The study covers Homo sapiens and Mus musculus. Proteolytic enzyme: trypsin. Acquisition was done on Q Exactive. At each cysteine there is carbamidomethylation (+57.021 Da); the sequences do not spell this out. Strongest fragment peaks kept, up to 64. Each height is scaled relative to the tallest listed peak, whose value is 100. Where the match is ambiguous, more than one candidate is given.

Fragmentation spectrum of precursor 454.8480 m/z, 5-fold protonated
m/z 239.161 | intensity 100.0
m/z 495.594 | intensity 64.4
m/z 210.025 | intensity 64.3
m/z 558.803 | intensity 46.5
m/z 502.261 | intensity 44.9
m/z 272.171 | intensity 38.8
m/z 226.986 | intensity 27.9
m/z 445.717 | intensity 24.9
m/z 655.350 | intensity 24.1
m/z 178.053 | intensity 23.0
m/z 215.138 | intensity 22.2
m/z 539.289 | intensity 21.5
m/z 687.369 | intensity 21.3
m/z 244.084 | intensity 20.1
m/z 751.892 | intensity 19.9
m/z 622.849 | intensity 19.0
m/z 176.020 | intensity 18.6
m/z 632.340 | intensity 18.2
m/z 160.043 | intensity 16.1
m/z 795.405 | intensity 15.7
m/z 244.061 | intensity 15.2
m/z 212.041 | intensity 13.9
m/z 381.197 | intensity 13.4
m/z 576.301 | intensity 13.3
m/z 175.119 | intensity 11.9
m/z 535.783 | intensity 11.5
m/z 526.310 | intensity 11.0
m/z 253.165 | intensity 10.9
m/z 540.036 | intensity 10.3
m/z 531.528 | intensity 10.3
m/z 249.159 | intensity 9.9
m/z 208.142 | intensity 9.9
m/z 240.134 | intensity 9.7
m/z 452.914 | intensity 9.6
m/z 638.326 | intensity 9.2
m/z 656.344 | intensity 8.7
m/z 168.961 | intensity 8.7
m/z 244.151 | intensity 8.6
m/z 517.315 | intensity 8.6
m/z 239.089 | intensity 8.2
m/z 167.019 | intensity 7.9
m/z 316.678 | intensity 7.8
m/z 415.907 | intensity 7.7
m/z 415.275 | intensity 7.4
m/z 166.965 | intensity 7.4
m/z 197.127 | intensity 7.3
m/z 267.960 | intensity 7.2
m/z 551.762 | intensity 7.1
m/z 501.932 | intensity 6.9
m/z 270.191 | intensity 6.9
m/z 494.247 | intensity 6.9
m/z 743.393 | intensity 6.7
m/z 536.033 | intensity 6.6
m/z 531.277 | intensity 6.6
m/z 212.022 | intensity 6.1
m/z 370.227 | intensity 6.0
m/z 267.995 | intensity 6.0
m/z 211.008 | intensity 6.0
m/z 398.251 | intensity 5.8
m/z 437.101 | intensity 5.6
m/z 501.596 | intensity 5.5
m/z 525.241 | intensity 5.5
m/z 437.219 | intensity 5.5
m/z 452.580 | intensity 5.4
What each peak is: {"y1 +R": 175.119, "y5": 632.340, "y5^2": 316.678, "y6^2 +E": 381.197, "y7^2 +E": 445.717, "y8^2 +I": 502.261, "y9^2 +L": 558.803, "y10^2 +K": 622.849, "y11^2 +E": 687.369, "y12^2 +E": 751.892, "y12^3": 501.596, "y13^3 +I": 539.289, "b2 +IR": 270.191, "b3 +Q": 398.251, "b4 +Q": 526.310, "b5 +E": 655.350, "b2-NH3": 253.165, "b5-NH3": 638.326, "y12^3 isotope": 501.932}
Candidates: {"IRQQEIEEKLIEEETARR": "very high, 99%"}
Modifications: none
Mass error: +0.4 ppm
Matched intensity: 32%
Bonds covered: 13 of 17
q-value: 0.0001
Observed mass: 2269.204 Da
Order not shown by the fragments: I1-R2, E14-R17